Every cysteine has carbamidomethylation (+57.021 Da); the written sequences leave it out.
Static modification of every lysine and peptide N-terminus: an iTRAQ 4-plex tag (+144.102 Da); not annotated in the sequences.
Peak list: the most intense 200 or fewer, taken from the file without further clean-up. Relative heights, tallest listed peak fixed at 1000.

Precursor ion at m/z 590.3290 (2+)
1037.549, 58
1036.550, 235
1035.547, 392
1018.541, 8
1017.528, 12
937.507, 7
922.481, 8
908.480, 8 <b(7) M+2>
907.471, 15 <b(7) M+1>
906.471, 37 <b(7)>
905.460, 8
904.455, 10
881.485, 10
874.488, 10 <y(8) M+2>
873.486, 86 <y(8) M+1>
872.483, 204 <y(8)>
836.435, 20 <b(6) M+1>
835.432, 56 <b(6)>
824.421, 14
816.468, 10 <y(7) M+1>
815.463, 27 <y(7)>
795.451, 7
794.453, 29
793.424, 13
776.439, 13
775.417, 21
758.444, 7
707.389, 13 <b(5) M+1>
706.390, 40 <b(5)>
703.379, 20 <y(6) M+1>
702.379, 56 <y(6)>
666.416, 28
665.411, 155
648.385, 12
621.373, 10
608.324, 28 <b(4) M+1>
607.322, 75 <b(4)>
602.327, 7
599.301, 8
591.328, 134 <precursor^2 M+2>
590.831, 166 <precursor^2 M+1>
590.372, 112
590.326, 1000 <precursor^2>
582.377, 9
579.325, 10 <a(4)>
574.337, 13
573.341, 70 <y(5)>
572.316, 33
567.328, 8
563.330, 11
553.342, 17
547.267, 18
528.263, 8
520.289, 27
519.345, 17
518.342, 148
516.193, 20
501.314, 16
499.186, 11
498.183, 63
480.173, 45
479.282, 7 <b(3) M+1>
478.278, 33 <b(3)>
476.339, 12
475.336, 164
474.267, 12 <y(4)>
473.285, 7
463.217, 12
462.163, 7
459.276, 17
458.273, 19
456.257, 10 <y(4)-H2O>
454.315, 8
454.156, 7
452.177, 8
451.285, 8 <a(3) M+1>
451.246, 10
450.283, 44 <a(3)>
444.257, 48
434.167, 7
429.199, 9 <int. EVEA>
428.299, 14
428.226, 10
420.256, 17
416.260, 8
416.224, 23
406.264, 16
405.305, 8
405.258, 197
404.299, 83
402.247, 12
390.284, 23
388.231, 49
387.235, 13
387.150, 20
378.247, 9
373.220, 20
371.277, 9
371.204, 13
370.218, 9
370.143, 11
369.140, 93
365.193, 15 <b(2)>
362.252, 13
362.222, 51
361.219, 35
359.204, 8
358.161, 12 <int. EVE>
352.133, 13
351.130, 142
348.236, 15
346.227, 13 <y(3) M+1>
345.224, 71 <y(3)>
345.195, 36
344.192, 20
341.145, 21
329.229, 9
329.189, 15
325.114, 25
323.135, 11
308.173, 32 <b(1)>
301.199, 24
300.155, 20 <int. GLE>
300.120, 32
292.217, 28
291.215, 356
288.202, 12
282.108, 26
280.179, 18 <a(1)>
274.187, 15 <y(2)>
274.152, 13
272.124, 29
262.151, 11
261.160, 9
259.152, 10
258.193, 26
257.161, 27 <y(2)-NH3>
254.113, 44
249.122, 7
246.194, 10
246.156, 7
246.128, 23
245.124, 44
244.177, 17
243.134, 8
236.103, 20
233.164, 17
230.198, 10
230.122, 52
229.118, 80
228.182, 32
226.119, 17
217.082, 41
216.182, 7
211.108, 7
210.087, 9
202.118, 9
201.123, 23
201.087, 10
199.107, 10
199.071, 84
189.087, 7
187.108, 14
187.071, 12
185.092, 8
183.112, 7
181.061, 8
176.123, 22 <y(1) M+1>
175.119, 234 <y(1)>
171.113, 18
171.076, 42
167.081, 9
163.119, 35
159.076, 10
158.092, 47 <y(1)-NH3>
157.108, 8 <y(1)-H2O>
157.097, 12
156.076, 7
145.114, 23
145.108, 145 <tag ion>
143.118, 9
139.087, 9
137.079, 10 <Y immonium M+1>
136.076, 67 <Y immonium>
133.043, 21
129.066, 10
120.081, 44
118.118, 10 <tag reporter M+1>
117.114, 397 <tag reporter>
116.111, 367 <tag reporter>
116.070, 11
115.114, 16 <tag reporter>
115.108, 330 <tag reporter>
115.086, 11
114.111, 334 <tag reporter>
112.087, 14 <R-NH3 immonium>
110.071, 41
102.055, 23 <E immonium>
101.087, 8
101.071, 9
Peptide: YGLEVEAVR
Match confidence: 99%
Alternative assignments: n/a
Molecular formula: C50[13C]3H86N13[15N]O16; Calculated mass: 1178.6417 Da; Precursor error: +1.5 ppm; Bonds covered: 8 of 8; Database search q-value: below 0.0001; Source protein: Spermatogenesis-associated protein 20 (Spata20, Q80YT5); Protein positions: 474-482; Neutral mass: 1178.643 Da

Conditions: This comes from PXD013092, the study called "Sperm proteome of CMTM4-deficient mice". The sample comes from Mus musculus. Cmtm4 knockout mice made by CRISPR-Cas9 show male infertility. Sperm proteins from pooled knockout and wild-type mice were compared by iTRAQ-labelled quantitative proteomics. Sample conditions: material: sperm; itraq mix: Cmtm4 knockout and wild type. Digestion protease: trypsin. The measurements were made on Q Exactive.